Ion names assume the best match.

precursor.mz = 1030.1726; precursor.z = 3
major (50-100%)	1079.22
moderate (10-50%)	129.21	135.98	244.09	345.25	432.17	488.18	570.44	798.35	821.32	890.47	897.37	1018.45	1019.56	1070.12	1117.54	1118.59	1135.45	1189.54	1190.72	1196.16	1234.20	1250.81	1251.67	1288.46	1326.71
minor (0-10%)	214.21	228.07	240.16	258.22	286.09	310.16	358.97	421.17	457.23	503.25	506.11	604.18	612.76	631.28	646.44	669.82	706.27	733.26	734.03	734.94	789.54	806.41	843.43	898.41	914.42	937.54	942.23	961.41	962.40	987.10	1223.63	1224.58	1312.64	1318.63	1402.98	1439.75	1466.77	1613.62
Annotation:
| m/z | ion |
|---|---|
| 345.25 | y3 |
| 432.17 | y4 |
| 503.25 | y5 |
| 631.28 | y6 |
| 890.47 | y9 |
| 961.41 | y10 |
| 1018.45 | y11 |
| 1117.54 | y12 |
| 798.35 | b8 |
| 897.37 | b9 |
| 1223.63 | b12 |
| 612.76 | b12^2 |
| 669.82 | b13^2 |
| 1466.77 | b14 |
| 1613.62 | b15 |
| 1019.56 | y11 iso1 |
| 1118.59 | y12 iso1 |
| 1224.58 | b12 iso1 |
Interpretation: VSMASHNAVLNVNEFGTEAVGATSAQASPTK (98%)
Mods: none
Elemental formula: C130H210N38O47S
Error: +0.9 ppm
Matched intensity: 30%
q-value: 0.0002
Organism: Xenopus laevis
Precursor neutral mass: 3087.496 Da

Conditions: The biological material was derived from Xenopus laevis. Sample details: material: egg extract; extract: biotinylated H3.3 N-terminal tail peptide pull-down, streptavidin beads. Enzyme used for proteolysis: trypsin. These are HCD spectra acquired on Orbitrap Fusion. Fragment masses are of low resolution, good to about 0.5 m/z.